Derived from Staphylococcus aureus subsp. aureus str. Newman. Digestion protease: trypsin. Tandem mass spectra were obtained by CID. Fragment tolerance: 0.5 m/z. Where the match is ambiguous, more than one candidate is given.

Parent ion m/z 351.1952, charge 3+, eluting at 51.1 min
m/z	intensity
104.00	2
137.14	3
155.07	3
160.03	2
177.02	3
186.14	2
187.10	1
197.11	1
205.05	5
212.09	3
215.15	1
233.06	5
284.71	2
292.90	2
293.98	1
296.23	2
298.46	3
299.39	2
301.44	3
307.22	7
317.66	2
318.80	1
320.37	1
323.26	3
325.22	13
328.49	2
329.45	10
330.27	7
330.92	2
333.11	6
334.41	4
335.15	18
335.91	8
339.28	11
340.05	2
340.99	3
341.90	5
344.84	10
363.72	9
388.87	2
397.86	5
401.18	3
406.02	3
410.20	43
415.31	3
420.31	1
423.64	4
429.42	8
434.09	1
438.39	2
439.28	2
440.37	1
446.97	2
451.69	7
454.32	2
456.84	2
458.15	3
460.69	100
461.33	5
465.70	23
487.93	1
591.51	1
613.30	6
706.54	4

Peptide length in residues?
Peptide length = 9 residues.

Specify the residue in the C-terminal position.
Lysine (K).

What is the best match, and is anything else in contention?
1. MTIDHVSIK(+8), probability 99%

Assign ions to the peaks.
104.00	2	?
137.14	3	?
155.07	3	?
160.03	2	?
177.02	3	?
186.14	2	?
187.10	1	?
197.11	1	?
205.05	5	?
212.09	3	?
215.15	1	?
233.06	5	b2
284.71	2	?
292.90	2	?
293.98	1	?
296.23	2	?
298.46	3	?
299.39	2	?
301.44	3	?
307.22	7	?
317.66	2	?
318.80	1	?
320.37	1	?
323.26	3	?
325.22	13	?
328.49	2	?
329.45	10	?
330.27	7	?
330.92	2	?
333.11	6	?
334.41	4	?
335.15	18	?
335.91	8	?
339.28	11	?
340.05	2	?
340.99	3	?
341.90	5	?
344.84	10	y6-H2O 2+
363.72	9	?
388.87	2	?
397.86	5	?
401.18	3	?
406.02	3	?
410.20	43	y7 2+
415.31	3	?
420.31	1	?
423.64	4	?
429.42	8	?
434.09	1	?
438.39	2	?
439.28	2	?
440.37	1	?
446.97	2	?
451.69	7	?
454.32	2	y4
456.84	2	?
458.15	3	?
460.69	100	y8 2+
461.33	5	b4
465.70	23	?
487.93	1	?
591.51	1	?
613.30	6	?
706.54	4	y6

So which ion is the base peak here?
The m/z 460.69 peak is y8 2+, meaning the last 8 residues (TIDHVSIK), charge 2+.

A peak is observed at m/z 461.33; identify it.
m/z 461.33 is identified as b4, representing the first 4 residues (MTID), charge 1+.

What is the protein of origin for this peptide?
NAD kinase (nadK, A6QFL7), residues 220 to 228.

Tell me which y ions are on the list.
y4, y6, y7 and y8.